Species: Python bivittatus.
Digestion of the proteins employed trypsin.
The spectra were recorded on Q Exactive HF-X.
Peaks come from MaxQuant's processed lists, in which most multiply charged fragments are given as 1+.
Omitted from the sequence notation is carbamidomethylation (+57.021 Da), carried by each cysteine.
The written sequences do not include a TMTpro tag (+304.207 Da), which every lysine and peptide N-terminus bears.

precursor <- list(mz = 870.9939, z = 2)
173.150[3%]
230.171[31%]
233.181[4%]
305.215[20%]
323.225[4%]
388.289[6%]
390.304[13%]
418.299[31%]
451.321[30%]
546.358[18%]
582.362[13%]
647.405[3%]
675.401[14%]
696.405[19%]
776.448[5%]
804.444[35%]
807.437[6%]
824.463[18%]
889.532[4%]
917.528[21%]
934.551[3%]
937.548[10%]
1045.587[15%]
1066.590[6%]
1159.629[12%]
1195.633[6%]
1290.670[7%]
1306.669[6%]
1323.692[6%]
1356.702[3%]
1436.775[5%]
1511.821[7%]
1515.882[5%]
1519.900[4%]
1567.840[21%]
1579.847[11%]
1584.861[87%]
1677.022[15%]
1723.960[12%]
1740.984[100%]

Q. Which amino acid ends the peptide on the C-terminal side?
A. K, that is, lysine.

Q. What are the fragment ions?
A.
cleaved tag 305.215
a1 390.304
b1 418.299
y1 451.321
b2 546.358
y2 582.362
a3 647.405
b3 675.401
y3 696.405
a4 776.448
b4 804.444
y4-NH3 807.437
y4 824.463
a5 889.532
b5 917.528
y5 937.548
b6 1045.587
y6 1066.590
b7 1159.629
y7 1195.633
b8 1290.670
y8-NH3 1306.669
y8 1323.692
precursor 1740.984

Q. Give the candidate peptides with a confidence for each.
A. LQEEIQNMK
Assignment confidence: near certain, 99%

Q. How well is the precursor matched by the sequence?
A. Compared with the calculated m/z (870.9941), the error amounts to -0.3 ppm.

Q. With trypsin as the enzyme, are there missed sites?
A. Count: 0.

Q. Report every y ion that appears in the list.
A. y1, y2, y3, y4, y5, y6, y7 and y8.

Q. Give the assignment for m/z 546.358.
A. m/z 546.358 is identified as b2, representing the first 2 residues (LQ), charge 1+.